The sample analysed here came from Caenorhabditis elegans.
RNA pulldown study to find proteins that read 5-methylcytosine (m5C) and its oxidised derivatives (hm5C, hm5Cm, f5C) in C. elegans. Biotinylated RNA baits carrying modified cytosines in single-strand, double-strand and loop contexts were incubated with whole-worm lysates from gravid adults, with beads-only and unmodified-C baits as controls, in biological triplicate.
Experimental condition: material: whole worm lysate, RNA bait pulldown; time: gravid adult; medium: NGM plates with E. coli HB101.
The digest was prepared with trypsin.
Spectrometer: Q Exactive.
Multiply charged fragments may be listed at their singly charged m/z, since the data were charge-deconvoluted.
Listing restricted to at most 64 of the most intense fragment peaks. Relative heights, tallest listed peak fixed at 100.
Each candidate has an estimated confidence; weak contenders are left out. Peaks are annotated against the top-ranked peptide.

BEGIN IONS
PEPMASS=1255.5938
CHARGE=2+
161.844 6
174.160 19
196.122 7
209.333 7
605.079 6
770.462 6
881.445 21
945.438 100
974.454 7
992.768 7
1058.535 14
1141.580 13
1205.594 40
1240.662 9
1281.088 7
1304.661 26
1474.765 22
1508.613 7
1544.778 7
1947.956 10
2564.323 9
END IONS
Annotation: 945.438 y_9, 1058.535 y_10 +I, 1205.594 y_11 +F, 1304.661 y_12 +V, 1474.765 y_14 +GI, 1947.956 y_18, 881.445 y_9-64, 1240.662 y_12-64
Top hit: SDFAAAC[Carbamidomethyl]QNAGIVFIGPSPDVM[Oxidation]AR
Estimated confidence: fairly high, 90%
Lower-ranked matches: none
Monoisotopic mass: 2509.1730 Da
Error: +0.0 ppm
Matched intensity: 69%
Cleavages seen: 6 of 23
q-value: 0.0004
Protein: Pyruvate carboxylase 1 (pyc-1, O17732)
Location: 120-143